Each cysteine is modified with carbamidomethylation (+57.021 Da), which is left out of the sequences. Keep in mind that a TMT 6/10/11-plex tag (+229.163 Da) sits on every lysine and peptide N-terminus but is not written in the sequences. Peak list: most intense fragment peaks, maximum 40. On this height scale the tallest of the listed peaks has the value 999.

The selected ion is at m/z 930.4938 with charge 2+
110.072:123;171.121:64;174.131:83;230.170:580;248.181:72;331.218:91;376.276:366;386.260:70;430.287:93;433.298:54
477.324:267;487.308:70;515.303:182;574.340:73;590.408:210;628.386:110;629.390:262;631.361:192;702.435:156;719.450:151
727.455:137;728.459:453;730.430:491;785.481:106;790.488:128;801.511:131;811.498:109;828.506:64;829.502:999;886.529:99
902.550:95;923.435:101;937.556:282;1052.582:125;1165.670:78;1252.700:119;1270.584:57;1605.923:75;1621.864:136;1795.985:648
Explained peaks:
376.276 → y1
477.324 → y2
590.408 → y3
719.450 → y4
790.488 → y5
937.556 → y6
1052.582 → y7
1165.670 → y8
1252.700 → y9
923.435 → b6
1270.584 → b9
230.170 → cleaved tag
Call: NM(+31.99)TSLDFAEITK [fairly confident, 90%]
Molecular formula: C75[13C]8H136N16[15N]2O27S
Monoisotopic mass: 1858.9752 Da
Error: -1.2 ppm
Matched intensity: 32%
Protein match: Large ribosomal subunit protein uL2 (rplB, P60431)
Position in protein: 15-26
Organism: Staphylococcus aureus

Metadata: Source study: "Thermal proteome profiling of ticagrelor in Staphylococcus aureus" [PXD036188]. Taxon: Staphylococcus aureus. Sample details: tmt mix: ticagrelor doses and temperatures (2D thermal proteome profiling). The protease here was trypsin. Mass spectrometer: Q Exactive.